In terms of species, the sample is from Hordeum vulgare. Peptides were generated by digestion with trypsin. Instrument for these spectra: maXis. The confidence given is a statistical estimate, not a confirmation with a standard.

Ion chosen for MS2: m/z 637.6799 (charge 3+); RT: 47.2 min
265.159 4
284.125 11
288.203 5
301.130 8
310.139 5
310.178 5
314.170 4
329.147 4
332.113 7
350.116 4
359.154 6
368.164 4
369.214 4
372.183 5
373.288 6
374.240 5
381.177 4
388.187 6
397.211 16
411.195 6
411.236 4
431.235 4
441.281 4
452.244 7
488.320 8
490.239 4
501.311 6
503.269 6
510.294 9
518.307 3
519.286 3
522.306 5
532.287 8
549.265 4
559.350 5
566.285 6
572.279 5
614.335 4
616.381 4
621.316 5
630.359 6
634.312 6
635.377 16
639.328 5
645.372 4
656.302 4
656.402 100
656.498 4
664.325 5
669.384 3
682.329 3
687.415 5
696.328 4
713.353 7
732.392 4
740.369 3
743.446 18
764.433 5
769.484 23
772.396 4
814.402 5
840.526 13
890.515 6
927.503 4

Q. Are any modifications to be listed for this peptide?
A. No modification to report.

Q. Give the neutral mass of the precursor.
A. Mass (neutral) 1910.018 Da, computed as (m/z − 1.00728) × 3.

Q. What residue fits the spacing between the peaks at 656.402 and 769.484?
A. Measured gap 113.082 versus residue mass 113.084: a match to leucine or isoleucine (L/I).

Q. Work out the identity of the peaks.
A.
373.288 → y3
488.320 → y4
559.350 → y5
656.402 → y6
769.484 → y7
840.526 → y8
452.244 → b3
566.285 → b4
713.353 → b5
814.402 → b6
549.265 → b4-NH3
696.328 → b5-NH3
284.125 → int(PAD)
329.147 → int(EQA)
397.211 → int(LPAD)
510.294 → int(PADLI)

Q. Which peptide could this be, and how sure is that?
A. KHWNFTEQALPADLIK (99%)

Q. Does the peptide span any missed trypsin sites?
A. Uncut after K1; total 1.

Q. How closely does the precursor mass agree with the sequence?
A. The theoretical value, m/z 637.6756, yields a relative error of +6.7 ppm.